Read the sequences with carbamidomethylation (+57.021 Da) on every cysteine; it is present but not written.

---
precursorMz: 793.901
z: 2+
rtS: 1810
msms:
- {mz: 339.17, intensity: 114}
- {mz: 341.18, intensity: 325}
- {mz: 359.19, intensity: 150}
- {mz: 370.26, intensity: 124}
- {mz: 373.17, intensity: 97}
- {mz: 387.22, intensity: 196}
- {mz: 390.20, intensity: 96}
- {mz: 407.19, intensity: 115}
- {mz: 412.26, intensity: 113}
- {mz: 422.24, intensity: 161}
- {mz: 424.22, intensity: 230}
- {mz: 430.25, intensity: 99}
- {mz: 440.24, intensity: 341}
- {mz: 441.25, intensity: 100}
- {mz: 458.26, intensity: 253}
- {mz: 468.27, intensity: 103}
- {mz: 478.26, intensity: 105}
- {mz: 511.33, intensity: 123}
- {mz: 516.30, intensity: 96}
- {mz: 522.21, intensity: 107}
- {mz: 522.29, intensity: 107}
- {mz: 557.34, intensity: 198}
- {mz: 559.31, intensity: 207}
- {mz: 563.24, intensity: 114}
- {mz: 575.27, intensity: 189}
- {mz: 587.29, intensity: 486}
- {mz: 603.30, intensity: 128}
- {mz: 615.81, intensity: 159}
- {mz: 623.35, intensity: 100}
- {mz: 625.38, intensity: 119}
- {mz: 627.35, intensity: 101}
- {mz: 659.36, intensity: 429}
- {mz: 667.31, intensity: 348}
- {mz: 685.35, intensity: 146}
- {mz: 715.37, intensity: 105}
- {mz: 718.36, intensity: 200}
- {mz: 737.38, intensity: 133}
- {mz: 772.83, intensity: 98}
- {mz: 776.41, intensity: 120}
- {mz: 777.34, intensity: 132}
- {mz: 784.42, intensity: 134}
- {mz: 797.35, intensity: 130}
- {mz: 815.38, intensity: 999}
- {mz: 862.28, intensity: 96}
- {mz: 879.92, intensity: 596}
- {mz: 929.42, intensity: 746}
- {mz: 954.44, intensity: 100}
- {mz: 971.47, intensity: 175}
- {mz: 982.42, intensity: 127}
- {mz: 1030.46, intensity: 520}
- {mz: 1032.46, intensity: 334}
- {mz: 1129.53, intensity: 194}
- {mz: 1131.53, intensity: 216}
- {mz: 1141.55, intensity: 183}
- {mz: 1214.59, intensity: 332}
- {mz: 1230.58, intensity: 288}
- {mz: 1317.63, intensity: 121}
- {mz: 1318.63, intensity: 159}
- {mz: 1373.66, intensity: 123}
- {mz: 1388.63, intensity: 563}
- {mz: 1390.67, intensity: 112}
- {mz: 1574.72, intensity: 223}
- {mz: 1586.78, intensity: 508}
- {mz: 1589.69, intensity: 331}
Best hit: VVASTVTNPMYNYK
Probability correct: 0.99
Mods: none
Calculated mass: 1585.7810 Da
Intensity explained: 40%
Bond coverage: 9 of 13
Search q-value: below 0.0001
Protein match: Starch-binding associating with outer membrane (SAMN05444388_10451, A0A1M5M536)
Observed mass: 1585.787 Da
Order not fixed by the main ion series: P9-M10, N12-K14
Assignments: internal VAST 359.19; y3-NH3 407.19; y3 424.22; b5 458.26; b6 557.34; y4 587.29; y6 815.38; y7 929.42; y8 1030.46; y9 1129.53; y10 1230.58; y11 1317.63; y11+i 1318.63; y12 1388.63; prec 1586.78

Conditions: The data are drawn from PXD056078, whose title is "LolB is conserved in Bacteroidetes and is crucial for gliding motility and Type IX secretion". The sample derives from Flavobacterium johnsoniae. The protease here was trypsin. The instrument used was timsTOF Pro.